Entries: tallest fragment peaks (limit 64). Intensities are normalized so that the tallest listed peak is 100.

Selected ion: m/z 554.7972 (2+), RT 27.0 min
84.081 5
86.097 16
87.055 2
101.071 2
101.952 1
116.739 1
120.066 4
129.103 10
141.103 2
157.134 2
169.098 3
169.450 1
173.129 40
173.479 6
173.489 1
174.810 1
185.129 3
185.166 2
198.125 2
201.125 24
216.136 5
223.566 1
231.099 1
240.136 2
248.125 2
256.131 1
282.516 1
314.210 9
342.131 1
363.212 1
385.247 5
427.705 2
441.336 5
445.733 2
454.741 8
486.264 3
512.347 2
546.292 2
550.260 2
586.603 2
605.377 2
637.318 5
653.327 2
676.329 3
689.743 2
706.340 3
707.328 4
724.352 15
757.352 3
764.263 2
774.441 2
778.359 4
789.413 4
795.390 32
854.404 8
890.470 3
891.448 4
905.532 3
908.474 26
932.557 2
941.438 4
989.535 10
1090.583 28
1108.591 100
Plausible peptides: {"SLLASKSSSQT": "99%"}
Modifications: none
Elemental formula: C45H81N13O19
Theoretical neutral mass: 1107.5772 Da
Mass error: +2.4 ppm
Intensity explained: 75%
Backbone bonds with an ion: 7 of 10
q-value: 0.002
Protein's organism: Homo sapiens
Peak identities: imm. K-NH3 (84.081), imm. L/I (86.097), imm. Q (101.071), y1 (120.066), internal LA-CO (157.134), a2 (173.129), internal LA (185.129), internal SK-H2O (198.125), b2 (201.125), internal SK (216.136), y2-NH3 (231.099), y2 (248.125), b3 (314.210), b4 (385.247), y9-H2O++ (445.733), y9++ (454.741), b10-H2O++ (486.264), parent-NH3++ (546.292), y6 (637.318), y7-H2O (706.340), y7-NH3 (707.328), y7 (724.352), b8 (774.441), y8-NH3 (778.359), y8 (795.390), y9-H2O (890.470), y9-NH3 (891.448), y9 (908.474), b10 (989.535), parent (1108.591)

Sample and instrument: Species: Homo sapiens. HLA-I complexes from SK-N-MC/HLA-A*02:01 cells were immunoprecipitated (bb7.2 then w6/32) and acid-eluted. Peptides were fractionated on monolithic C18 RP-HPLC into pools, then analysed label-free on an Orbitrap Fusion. Sample details: run type: fraction series; strain: SK-N-MC expressing HLA-A*02:01; material: cells; health: Ewing sarcoma; treatment: untreated; extract: HLA class I peptides (bb7.2 immunoprecipitation); fraction: 10. A protease was not used on the sample before the peptides were measured. What were the spectra measured on? Orbitrap Fusion.